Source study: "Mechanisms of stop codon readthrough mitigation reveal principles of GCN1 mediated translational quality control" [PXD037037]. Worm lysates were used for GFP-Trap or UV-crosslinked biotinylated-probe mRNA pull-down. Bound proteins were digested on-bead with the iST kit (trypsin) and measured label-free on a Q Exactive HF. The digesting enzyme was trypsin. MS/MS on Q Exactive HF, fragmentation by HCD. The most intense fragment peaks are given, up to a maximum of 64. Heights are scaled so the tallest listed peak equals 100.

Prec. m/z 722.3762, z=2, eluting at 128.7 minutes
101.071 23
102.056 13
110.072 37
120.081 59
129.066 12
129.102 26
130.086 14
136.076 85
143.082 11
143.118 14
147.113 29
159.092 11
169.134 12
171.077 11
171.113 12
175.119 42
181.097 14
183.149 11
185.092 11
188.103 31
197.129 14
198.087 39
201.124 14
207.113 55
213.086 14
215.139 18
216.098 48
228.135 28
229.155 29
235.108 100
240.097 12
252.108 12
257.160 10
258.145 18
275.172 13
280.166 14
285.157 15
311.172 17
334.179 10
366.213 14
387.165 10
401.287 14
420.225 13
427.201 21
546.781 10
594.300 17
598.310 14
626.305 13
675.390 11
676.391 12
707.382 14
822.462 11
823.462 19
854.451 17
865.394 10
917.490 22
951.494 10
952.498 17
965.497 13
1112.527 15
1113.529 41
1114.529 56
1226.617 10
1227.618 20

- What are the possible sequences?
    YAVQQFLNNHPL (high)

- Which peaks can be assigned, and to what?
  imm(Q) (101.071), imm(H) (110.072), imm(F) (120.081), imm(Y) (136.076), a2 (207.113), y2 (229.155), b2 (235.108), b3 (334.179), y3 (366.213), y5 (594.300), y6 (707.382), y7 (854.451)

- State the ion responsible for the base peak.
  m/z 235.108 corresponds to b2, i.e. the first 2 residues (YA), charge 1+.

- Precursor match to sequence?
  Theoretical m/z = 722.3726, thus error = +5.0 ppm.